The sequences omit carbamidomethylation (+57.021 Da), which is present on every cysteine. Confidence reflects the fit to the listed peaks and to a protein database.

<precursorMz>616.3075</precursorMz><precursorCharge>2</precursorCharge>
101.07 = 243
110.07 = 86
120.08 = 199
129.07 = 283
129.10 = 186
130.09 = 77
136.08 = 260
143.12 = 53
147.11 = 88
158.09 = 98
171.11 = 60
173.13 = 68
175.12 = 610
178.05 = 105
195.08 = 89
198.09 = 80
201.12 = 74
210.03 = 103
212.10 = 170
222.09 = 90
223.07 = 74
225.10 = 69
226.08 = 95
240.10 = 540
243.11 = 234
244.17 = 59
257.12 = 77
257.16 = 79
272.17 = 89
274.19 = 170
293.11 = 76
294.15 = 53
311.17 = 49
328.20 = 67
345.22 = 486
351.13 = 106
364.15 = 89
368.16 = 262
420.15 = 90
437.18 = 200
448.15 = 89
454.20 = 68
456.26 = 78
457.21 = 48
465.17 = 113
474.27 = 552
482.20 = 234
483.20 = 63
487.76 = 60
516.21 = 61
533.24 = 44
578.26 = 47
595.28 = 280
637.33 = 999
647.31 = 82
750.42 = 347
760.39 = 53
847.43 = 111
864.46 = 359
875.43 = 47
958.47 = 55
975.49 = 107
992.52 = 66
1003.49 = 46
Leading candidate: (-17.03)-QQQNLYEAVR, 99%
PTMs: cyclisation to pyroglutamate on the N-terminus; Molecular formula: C53H82N16O18; Share of listed intensity explained: 72%; Organism: Homo sapiens; Precursor neutral mass: 1230.600 Da; Stretches of unproven order: Q1-Q2
Fragment assignments: Imm-Q at 101.07, Imm-Y at 136.08, internal-AV-CO at 143.12, y(1)-NH3 at 158.09, internal-AV at 171.11, y(1) at 175.12, a(2) at 212.10, b(2)-H2O at 222.09, b(2)-NH3 at 223.07, b(2) at 240.10, internal-QN at 243.11, internal-QQ at 257.12, y(2)-NH3 at 257.16, y(2) at 274.19, internal-YE at 293.11, y(3)-NH3 at 328.20, y(3) at 345.22, b(3)-NH3 at 351.13, internal-YEA at 364.15, b(3) at 368.16, a(4) at 454.20, b(4)-NH3 at 465.17, y(4) at 474.27, b(4) at 482.20, y(8)-H2O++ at 487.76, b(5)-NH3 at 578.26, b(5) at 595.28, y(5) at 637.33, y(6) at 750.42, y(7)-NH3 at 847.43, y(7) at 864.46, y(8)-NH3 at 975.49, y(8) at 992.52

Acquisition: Taxon: Homo sapiens. Proteins were subjected to digestion with trypsin. Fragmentation method: HCD.